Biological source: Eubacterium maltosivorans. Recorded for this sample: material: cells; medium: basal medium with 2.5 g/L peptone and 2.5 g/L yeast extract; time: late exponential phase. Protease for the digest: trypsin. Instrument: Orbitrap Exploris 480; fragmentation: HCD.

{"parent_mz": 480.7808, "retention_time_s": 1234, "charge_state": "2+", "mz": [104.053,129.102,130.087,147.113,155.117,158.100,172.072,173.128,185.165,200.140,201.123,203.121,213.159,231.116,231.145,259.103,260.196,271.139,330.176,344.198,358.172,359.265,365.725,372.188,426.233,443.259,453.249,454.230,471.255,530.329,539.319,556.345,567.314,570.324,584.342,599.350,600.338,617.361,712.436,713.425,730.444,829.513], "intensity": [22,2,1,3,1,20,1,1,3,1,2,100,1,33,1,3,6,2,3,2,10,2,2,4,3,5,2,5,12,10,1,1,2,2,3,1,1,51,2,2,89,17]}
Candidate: MVISGNVLK
ID confidence: near certain, 99%
Other contenders: none close
PTMs: none; Molecular formula: C42H77N11O12S; Mass error: -0.4 ppm; Matched intensity: 86%; Backbone bonds with an ion: 7 of 8; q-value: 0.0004; Organism: Eubacterium maltosivorans; Neutral mass: 959.547 Da
What each peak is: 104.053 is M immonium; 129.102 is y1-H2O+; 130.087 is y1-NH3+; 147.113 is y1+; 172.072 is internal-GN; 173.128 is internal-IS-CO; 185.165 is internal-VI-CO; 201.123 is internal-IS; 203.121 is a2+; 213.159 is internal-VI; 231.116 is b2+; 259.103 is internal-SGN; 260.196 is y2+; 271.139 is internal-GNV; 344.198 is b3+; 358.172 is internal-SGNV; 359.265 is y3+; 365.725 is y7++; 372.188 is internal-ISGN; 530.329 is y5+; 599.350 is y6-H2O+; 600.338 is y6-NH3+; 617.361 is y6+; 712.436 is y7-H2O+; 713.425 is y7-NH3+; 730.444 is y7+; 829.513 is y8+